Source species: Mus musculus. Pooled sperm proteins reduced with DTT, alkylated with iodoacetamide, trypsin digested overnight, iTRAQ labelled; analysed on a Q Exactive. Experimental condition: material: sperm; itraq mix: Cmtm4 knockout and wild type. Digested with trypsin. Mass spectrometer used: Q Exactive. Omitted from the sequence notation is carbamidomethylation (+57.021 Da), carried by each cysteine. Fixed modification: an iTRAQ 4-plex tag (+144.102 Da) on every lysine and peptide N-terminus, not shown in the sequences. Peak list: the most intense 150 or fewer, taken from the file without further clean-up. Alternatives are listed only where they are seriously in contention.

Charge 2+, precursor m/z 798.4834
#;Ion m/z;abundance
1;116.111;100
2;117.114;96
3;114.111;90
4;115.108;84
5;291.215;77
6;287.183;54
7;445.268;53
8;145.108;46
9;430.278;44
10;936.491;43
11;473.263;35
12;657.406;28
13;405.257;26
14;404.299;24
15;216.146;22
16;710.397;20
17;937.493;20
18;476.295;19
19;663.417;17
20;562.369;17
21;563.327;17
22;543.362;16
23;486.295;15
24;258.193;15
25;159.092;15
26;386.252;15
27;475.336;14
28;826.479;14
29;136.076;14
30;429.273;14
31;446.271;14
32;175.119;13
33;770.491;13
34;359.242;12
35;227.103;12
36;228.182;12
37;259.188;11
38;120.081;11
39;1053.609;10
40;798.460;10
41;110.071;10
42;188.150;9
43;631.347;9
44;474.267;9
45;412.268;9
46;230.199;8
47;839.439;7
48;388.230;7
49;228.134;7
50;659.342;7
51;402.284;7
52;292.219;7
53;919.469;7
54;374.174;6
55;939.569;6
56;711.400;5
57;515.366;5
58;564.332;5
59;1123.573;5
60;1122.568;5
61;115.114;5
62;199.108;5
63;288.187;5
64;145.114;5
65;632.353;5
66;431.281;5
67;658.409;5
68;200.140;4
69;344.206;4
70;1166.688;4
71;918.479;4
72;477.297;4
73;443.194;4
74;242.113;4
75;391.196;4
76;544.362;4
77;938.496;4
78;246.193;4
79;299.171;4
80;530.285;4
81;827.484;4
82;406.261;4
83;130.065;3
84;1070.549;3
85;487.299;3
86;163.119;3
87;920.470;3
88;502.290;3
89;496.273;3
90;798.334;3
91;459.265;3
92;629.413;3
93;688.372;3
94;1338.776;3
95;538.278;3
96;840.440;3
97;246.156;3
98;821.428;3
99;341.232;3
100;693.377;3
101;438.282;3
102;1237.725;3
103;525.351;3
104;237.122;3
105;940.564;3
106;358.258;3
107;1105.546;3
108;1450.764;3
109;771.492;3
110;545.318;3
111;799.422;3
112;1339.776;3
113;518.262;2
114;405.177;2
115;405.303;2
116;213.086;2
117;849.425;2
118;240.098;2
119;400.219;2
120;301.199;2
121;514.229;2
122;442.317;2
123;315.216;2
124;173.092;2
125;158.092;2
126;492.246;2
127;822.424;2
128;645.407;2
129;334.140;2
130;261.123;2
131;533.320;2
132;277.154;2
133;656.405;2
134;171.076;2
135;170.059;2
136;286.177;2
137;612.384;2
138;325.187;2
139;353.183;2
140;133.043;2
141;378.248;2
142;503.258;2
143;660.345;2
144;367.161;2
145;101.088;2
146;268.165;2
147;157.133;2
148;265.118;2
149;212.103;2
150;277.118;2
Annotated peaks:
y1 +K	291.215
y2 +I	404.299
y3 +A	475.336
y4 +S	562.369
y5 +T	663.417
y6 +Y	826.479
y7 +L	939.569
y8 +N	1053.609
y9 +L	1166.688
y10 +A	1237.725
y11 +T	1338.776
b1 +I	258.193
b2 +T	359.242
b3 +A	430.278
b4 +L	543.362
b5 +N	657.406
b6 +L	770.491
y4-H2O	544.362
y5-H2O	645.407
b2-H2O	341.232
b3-H2O	412.268
b4-H2O	525.351
a1	230.199
a3	402.284
a4	515.366
a5	629.413
int(TAL-H2O)	268.165
int(TAL)	286.177
int(ALN)	299.171
int(NLY)	391.196
int(TALN)	400.219
int(NLYT)	492.246
Imm-Y	136.076
whole tag	145.108
reporter	114.111
reporter	115.108
reporter	115.114
reporter	116.111
reporter	117.114
y1 M+1	292.219
y2 M+1	405.303
b3 M+1	431.281
b5 M+1	658.409
b6 M+1	771.492
y6 M+1	827.484
y7 M+1	940.564
y11 M+1	1339.776
Leading candidate: ITALNLYTSAIK
Probability: 0.99
Modified residues: only the fixed ones; Elemental formula: C68[13C]6H126N16[15N]2O20; Bonds covered: 11 of 11; Order not shown by the fragments: none